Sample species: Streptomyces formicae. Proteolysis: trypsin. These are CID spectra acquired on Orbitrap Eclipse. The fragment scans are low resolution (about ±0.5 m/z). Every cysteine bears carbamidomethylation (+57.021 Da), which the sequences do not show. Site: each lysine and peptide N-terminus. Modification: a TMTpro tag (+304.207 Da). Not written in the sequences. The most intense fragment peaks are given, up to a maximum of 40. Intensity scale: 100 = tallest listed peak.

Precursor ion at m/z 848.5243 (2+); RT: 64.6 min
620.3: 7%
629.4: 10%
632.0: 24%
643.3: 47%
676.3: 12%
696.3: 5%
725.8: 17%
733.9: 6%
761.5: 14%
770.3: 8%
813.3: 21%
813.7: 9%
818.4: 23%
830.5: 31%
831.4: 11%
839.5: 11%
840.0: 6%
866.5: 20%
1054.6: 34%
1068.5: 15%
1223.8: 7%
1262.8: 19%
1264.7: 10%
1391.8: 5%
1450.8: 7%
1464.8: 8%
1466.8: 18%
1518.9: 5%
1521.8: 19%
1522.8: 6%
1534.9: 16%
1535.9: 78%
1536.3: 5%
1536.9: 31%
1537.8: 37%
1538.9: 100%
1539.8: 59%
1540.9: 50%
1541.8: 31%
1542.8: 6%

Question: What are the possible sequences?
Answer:
#1 EKPLFQVAR (confidence 0.99)

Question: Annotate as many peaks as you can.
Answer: 620.3: y5, 830.5: y7 +PL, 1262.8: y8 +K, 632.0: y8++, 866.5: b2 +EK, 1223.8: b5 +PLF, 676.3: b6++ +Q, 1450.8: b7 +V, 725.8: b7++, 1521.8: b8 +A, 761.5: b8++, 813.3: y7-NH3, 839.5: parent-H2O++, 831.4: y7 iso1, 1522.8: b8 iso1

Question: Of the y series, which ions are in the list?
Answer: y5, y7 and y8.

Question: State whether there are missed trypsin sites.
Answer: It has none.